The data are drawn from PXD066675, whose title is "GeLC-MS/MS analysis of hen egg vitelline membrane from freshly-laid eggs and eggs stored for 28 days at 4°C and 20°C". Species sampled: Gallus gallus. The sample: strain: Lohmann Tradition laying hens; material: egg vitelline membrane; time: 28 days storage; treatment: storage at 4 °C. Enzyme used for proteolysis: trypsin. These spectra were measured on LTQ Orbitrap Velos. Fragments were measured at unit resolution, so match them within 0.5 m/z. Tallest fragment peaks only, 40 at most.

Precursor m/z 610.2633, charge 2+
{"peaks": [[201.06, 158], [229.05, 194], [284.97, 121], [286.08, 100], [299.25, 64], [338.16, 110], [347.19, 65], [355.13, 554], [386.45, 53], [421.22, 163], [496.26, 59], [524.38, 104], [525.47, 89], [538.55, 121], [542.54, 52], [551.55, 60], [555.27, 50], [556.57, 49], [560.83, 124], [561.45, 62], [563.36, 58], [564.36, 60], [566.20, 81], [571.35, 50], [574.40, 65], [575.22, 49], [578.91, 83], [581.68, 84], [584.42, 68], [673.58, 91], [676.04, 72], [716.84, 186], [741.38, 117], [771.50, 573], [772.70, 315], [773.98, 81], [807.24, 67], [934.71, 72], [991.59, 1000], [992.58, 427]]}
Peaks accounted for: 338.16 -> y2, 524.38 -> y3, 771.50 -> y5, 386.45 -> y5++, 991.59 -> y7, 496.26 -> y7++, 560.83 -> y8++, 229.05 -> b2, 201.06 -> a2, 421.22 -> a4, 772.70 -> y5 iso1, 992.58 -> y7 iso1
Potential peptides:
1) VEGYC(cam)SWYR, 0.99
Elemental formula: C55H74N14O16S; Calculated monoisotopic mass: 1218.5128 Da; Precursor mass error: -0.6 ppm; Matched intensity: 55%; Source protein: Metalloproteinase inhibitor 3 (TIMP3, P26652); Species: Gallus gallus; Neutral mass: 1218.512 Da; Residues the ladder does not order: G3-Y4, C5-S6, Y8-R9